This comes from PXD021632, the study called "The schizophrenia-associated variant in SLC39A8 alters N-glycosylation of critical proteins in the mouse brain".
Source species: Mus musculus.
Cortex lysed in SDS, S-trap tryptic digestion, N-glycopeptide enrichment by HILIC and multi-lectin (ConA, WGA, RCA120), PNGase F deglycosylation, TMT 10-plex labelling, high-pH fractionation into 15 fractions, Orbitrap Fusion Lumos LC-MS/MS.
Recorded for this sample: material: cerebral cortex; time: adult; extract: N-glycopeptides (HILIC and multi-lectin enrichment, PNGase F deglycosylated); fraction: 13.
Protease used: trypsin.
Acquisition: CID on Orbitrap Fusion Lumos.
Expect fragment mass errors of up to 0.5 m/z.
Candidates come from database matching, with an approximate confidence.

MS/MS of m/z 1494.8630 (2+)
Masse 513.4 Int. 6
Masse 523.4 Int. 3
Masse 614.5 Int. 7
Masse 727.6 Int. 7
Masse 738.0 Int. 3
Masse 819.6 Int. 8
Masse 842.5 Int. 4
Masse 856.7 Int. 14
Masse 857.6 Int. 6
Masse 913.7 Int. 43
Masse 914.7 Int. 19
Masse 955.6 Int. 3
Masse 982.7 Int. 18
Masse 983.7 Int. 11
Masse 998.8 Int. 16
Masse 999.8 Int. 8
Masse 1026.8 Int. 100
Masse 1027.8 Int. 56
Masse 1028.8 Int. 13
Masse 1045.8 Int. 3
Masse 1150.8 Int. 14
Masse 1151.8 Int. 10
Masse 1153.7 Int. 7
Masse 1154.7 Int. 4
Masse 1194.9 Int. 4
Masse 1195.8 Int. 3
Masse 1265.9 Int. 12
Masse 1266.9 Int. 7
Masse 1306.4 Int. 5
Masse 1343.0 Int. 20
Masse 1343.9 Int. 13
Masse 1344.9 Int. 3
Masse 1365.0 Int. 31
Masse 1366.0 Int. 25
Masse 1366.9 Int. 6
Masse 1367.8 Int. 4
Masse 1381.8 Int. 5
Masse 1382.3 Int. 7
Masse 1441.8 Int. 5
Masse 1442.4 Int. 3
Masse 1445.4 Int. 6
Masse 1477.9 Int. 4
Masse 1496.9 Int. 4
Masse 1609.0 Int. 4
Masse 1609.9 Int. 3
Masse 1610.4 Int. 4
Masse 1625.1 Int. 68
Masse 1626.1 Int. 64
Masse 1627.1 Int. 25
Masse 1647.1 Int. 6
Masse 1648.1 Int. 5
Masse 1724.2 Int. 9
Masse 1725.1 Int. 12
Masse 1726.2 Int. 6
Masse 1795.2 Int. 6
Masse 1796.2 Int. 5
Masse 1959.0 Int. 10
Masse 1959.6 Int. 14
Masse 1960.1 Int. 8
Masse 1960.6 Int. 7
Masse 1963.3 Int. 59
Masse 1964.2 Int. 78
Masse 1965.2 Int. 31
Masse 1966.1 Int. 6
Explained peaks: b3 (513.4), b4 (614.5), b5 (727.6), b6 (856.7), b6 M+1 (857.6), b7 (913.7), a8 (998.8), b8 (1026.8), b8 M+1 (1027.8), y7 (1045.8), b10 (1194.9), b10 M+1 (1195.8), b11 (1265.9), b11 M+1 (1266.9), y10 (1343.0), y10 M+1 (1343.9), b12 (1365.0), b12 M+1 (1366.0), y13 (1625.1), y13 M+1 (1626.1), b15 (1647.1), b15 M+1 (1648.1), y14 (1724.2), y15 (1795.2), y15 M+1 (1796.2), y17 (1963.3), y17 M+1 (1964.2)
Best candidate: [TMT6plex]-ALVTLEGIPAAVPGQPAELQLN[Deamidated]VTK[TMT6plex] [65%]; [TMT6plex]-ALVTLEGIPAAVPGQPAELQ[Deamidated]LNVTK[TMT6plex] [25%]
Too few site-determining ions to place the modification firmly.
Protein match: Intercellular adhesion molecule 5 (Icam5, Q60625); Neutral mass: 2987.711 Da